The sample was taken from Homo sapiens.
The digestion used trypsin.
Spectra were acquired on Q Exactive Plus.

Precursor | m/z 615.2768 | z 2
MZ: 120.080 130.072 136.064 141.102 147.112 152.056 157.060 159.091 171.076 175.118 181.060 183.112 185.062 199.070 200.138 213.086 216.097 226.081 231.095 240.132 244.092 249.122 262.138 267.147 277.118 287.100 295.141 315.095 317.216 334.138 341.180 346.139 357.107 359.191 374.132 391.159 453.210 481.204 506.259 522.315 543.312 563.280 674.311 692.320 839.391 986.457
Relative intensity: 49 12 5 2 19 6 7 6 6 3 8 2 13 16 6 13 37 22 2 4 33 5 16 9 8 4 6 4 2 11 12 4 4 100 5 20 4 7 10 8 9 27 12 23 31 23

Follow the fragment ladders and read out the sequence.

The precursor ion at m/z 615.2768 carries charge 2+, so its neutral mass is 1228.539 Da.

y series, read from the C-terminus, beginning at water plus a proton (19.018):
y1 147.112: +128.094 = K
y2 262.138: +115.026 = D
y3 359.191: +97.053 = P
y4 506.259: +147.068 = F
y5 563.280: +57.021 = G
y6 692.320: +129.040 = E
y7 839.391: +147.071 = F
y8 986.457: +147.066 = F
From the last y ion to the intact peptide (MH+): 243.09 = a mass that would fit D + Q, or E + N, or G + W

Beginning at a proton (1.007), read the b ions from the N-terminus:
b2 244.092: +243.085 = a mass that would fit D + Q, or E + N, or G + W
b3 391.159: +147.067 = F

Sequence with mass gaps: <gap 243.085>FFEGFPDK.

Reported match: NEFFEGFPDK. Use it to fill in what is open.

NE accounts for the 243.085 gap (calc. 243.086).
The peptide's calculated mass is 1228.540 Da.

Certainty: 99%
Annotated peaks: 359.191 is y3, 120.080 is imm(F), 216.097 is a2, 244.092 is b2, 839.391 is y7, 563.280 is y5, 986.457 is y8, 692.320 is y6, 226.081 is b2-H2O, 391.159 is b3, 147.112 is y1, 262.138 is y2, 213.086 is internal PD, 341.180 is y3-H2O, 674.311 is y6-H2O, 334.138 is internal FEG, 506.259 is y4, 267.147 is internal FF-CO, 277.118 is internal EF, 481.204 is internal FFEG, 295.141 is internal FF, 374.132 is b3-NH3, 249.122 is internal EF-CO